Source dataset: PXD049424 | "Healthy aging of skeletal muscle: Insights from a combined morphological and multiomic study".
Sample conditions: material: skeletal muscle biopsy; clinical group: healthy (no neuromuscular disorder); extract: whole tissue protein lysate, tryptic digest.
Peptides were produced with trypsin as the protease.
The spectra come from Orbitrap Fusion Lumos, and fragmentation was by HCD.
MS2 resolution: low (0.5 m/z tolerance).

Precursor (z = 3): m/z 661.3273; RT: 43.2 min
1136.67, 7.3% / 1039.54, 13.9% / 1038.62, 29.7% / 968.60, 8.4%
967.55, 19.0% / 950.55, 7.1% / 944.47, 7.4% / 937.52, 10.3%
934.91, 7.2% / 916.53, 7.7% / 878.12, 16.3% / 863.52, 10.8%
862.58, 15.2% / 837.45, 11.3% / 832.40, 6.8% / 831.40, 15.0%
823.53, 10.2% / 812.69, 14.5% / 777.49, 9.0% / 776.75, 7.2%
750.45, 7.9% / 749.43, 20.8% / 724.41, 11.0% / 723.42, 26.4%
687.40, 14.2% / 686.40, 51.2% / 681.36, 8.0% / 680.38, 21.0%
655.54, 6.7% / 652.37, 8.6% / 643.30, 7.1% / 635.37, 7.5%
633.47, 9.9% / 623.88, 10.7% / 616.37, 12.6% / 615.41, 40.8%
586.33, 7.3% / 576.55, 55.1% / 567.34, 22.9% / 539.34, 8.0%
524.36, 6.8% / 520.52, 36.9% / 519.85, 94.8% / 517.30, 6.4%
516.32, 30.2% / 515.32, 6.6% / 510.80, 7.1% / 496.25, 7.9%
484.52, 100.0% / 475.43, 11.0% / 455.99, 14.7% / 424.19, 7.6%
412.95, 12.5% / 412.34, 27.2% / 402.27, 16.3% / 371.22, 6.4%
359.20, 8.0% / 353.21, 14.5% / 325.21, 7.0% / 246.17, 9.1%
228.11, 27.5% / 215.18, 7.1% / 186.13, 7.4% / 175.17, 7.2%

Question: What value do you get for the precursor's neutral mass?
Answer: In daltons, 1980.960, from (m/z − 1.00728) × 3.

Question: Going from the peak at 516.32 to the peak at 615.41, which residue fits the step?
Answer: Difference 99.09, in line with valine (V) (residue mass 99.07).

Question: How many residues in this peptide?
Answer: 19 residues.

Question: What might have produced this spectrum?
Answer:
- INMAHLC(triox)IAGSHAVNGVAR (prob. 90%)

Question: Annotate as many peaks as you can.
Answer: {"175.17": "y1", "246.17": "y2", "402.27": "y4", "516.32": "y5", "615.41": "y6", "686.40": "y7", "823.53": "y8", "455.99": "y9++", "967.55": "y10", "484.52": "y10++", "1038.62": "y11", "519.85": "y11++", "576.55": "y12++", "812.69": "y16++", "878.12": "y17++", "934.91": "y18++", "623.88": "y18+++", "228.11": "b2", "359.20": "b3", "567.34": "b5", "680.38": "b6", "831.40": "b7", "944.47": "b8", "950.55": "y10-NH3", "475.43": "y10-H2O++", "510.80": "y11-H2O++", "539.34": "a5", "916.53": "a8", "412.34": "y8++ or b4-H2O", "655.54": "precursor-H2O+++", "517.30": "y5 13C", "616.37": "y6 13C", "681.36": "b6 13C", "687.40": "y7 13C", "832.40": "b7 13C", "968.60": "y10 13C", "1039.54": "y11 13C"}

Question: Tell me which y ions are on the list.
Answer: y1, y2, y4, y5, y6, y7, y8, y9, y10, y11, y12, y16, y17 and y18.

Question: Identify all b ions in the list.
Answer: b2, b3, b5, b6, b7 and b8.

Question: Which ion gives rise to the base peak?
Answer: Assignment for m/z 484.52: y10++, i.e. the last 10 residues (GSHAVNGVAR), charge 2+.

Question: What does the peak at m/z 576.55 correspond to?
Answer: Peak at m/z 576.55, assigned y12++: the last 12 residues (IAGSHAVNGVAR), charge 2+.